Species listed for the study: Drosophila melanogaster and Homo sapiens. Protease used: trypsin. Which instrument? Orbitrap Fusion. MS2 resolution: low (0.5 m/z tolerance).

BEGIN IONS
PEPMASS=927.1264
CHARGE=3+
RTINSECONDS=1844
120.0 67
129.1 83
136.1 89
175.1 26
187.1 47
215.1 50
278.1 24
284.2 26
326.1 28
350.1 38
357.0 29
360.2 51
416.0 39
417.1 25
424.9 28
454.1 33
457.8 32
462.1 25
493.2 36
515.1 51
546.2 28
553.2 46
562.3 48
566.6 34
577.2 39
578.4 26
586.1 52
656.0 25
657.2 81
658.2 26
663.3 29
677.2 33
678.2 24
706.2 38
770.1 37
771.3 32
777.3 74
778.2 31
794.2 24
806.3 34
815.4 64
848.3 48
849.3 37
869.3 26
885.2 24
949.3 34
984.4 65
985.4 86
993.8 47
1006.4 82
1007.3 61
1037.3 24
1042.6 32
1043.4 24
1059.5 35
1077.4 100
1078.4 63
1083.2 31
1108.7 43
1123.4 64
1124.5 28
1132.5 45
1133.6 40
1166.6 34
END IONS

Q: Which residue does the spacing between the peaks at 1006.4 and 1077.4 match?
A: Difference 71.0, in line with alanine (A) (residue mass 71.0).

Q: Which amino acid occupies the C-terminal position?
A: Arginine (R)

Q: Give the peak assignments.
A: 136.1 (immonium Y); 175.1 (y1); 187.1 (a2); 215.1 (b2); 350.1 (a3); 424.9 (y7++); 546.2 (y4 or b5-H2O); 677.2 (b6-H2O); 706.2 (y5); 777.3 (y6); 778.2 (y6 M+1); 794.2 (b7); 815.4 (y15++); 848.3 (y7); 949.3 (y8); 993.8 (y18++); 1006.4 (y9); 1007.3 (y9 M+1); 1037.3 (b9); 1077.4 (y10); 1078.4 (y10 M+1); 1108.7 (y20++); 1132.5 (b10-H2O); 1133.6 (b10-H2O M+1); 1166.6 (y21++)

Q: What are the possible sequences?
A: {"LTYADMVQDIKPDIVAGTAAC(+57.02)EEIR": 0.99}

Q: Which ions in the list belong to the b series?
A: b2, b7 and b9.